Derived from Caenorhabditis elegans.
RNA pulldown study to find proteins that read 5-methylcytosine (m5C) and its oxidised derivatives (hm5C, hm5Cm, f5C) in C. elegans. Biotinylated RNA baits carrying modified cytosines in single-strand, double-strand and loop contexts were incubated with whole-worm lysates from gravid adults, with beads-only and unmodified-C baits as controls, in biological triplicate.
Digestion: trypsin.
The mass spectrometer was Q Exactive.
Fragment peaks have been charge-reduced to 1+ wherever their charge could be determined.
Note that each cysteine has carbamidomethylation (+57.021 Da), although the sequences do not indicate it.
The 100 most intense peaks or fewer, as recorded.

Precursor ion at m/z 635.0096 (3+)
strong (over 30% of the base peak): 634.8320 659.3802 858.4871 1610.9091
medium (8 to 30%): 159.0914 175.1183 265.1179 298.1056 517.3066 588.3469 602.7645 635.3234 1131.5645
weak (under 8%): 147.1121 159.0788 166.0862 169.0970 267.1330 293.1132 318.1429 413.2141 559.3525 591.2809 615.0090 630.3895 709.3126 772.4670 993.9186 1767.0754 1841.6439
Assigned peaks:
175.12	y1 +R
517.31	y5
588.35	y6 +A
659.38	y7 +A
772.47	y8 +L
1610.91	y15
293.11	b2 +YE
1131.56	b9
265.12	a2
159.09	imm. W
Proposed peptide: YEPLRQSAWLAAGSVVR - probable, 90%
Formula: C86H135N25O24
Theoretical neutral mass: 1902.0112 Da
Bonds covered: 6 of 16
Order taken from the database: Y1-E2, P3-W9, G13-V16